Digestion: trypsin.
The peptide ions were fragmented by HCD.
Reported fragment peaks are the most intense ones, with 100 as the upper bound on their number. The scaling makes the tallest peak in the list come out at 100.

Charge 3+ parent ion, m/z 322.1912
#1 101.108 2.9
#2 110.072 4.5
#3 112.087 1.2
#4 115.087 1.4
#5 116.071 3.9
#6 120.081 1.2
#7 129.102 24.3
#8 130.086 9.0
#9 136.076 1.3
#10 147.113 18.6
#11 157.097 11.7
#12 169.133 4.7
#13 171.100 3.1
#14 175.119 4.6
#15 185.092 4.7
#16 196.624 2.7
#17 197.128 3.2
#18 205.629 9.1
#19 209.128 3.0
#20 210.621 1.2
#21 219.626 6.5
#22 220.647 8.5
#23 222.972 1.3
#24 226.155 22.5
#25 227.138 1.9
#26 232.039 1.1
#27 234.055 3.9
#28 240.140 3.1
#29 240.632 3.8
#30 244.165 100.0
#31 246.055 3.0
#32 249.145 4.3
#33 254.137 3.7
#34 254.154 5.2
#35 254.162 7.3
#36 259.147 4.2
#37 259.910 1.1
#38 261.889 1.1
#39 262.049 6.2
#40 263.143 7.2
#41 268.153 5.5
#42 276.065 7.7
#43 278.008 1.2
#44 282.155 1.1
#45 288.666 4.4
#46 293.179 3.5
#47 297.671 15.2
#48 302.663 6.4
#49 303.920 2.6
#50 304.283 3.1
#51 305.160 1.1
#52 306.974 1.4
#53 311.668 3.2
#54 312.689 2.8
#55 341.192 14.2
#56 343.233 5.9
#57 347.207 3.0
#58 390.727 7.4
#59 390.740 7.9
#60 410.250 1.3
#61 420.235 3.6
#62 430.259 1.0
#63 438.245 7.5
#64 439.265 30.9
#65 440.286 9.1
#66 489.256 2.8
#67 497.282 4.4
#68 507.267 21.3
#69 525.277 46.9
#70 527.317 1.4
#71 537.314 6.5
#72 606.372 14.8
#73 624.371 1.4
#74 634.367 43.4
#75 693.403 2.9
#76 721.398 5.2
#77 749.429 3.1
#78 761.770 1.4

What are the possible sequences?
SPRPSPVPK
Chance of being right: 99%

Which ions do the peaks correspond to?
y1 147.113, y2 244.165, y3 343.233, y4 440.286, y4++ 220.647, y5 527.317, y6 624.371, y6++ 312.689, y7++ 390.740, y8++ 439.265, y8+++ 293.179, b2 185.092, b3 341.192, b3++ 171.100, b4 438.245, b4++ 219.626, b5 525.277, b5++ 263.143, b6++ 311.668, b7 721.398, y1-H2O 129.102, y1-NH3 130.086, y2-H2O 226.155, y2-NH3 227.138, y8-H2O++ 430.259, b4-H2O 420.235, b4-H2O++ 210.621, b5-H2O 507.267, b5-H2O++ 254.137, b6-H2O++ 302.663, a2 157.097, a4 410.250, a5 497.282, a7 693.403, internal PV-CO 169.133, internal PV 197.128, internal PR 254.162, internal PRPSPV 634.367, immonium K 101.108, immonium R-NH3 112.087